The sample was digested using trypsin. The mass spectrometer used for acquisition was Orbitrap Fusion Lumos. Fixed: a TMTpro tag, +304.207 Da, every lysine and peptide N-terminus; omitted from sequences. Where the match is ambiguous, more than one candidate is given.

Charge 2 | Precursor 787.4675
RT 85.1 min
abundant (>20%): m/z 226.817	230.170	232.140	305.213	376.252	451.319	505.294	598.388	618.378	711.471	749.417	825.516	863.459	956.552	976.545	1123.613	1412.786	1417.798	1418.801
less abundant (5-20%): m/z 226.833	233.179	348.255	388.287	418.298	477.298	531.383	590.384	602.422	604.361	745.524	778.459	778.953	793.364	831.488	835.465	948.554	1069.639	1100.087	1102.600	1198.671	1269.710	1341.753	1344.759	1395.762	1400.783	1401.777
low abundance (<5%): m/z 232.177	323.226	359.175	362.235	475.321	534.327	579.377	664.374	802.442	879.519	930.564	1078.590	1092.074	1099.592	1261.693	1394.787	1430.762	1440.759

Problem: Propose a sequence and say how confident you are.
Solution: AEIMNIFK (99%)

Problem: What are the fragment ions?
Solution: 863.459 = b5; 451.319 = y1; 505.294 = b2; 598.388 = y2; 976.545 = b6; 618.378 = b3; 749.417 = b4; 825.516 = y4; 376.252 = b1; 956.552 = y5; 305.213 = cleaved tag; 1123.613 = b7; 711.471 = y3; 1069.639 = y6; 948.554 = a6; 348.255 = a1; 590.384 = a3; 778.953 = prec-NH3^2+; 1198.671 = y7; 477.298 = a2; 835.465 = a5; 778.459 = prec-H2O^2+; 359.175 = IMN internal

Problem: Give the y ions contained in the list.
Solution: y1, y2, y3, y4, y5, y6 and y7.

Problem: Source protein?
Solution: Transcriptional regulatory protein (Bd2590, Q6MK24), residues 122 to 129.

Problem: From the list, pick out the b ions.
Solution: b1, b2, b3, b4, b5, b6 and b7.

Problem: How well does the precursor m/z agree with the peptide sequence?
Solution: Calculated m/z 787.4670 implies an error of +0.6 ppm.